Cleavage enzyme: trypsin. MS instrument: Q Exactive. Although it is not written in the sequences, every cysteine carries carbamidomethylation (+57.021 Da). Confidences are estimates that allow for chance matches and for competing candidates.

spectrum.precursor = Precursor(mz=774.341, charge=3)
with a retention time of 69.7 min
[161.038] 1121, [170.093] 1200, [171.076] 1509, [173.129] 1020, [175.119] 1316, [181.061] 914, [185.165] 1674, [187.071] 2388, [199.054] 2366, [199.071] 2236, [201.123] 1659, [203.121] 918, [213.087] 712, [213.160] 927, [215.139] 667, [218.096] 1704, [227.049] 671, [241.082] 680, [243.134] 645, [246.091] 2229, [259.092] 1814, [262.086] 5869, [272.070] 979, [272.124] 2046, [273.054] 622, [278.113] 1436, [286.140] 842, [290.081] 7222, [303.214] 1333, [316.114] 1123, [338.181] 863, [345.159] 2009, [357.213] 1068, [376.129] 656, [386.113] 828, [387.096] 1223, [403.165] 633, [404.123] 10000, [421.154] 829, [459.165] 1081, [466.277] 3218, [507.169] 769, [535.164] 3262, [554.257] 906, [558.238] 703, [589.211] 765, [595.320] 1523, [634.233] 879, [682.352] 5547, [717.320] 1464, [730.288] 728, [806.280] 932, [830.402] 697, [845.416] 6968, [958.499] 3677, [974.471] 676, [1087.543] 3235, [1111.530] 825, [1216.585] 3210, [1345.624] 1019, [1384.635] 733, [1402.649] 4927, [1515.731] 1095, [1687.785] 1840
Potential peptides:
1. CENMVGDIGEEELYSEYRK | 0.99
Modified residues: only the fixed ones | Monoisotopic mass: 2319.9988 Da | Backbone bonds with an ion: 15 of 18 | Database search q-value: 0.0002
Peak annotations: internal-GE 187.071; internal-EL-CO 215.139; internal-NM-CO 218.096; internal-EE-H2O 241.082; internal-EL 243.134; internal-NM 246.091; internal-EE 259.092; a2 262.086; b2-H2O 272.070; internal-VGD 272.124; internal-GDI 286.140; b2 290.081; y2 303.214; internal-GEE 316.114; internal-NMV 345.159; a3 376.129; b3-H2O 386.113; b3-NH3 387.096; internal-MVGD 403.165; b3 404.123; y3 466.277; a4 507.169; b4 535.164; y4 595.320; b5 634.233; y5 682.352; b7 806.280; y6 845.416; y7 958.499; y8 1087.543; y9 1216.585; y10 1345.624; y11-H2O 1384.635; y11 1402.649; y12 1515.731; y14 1687.785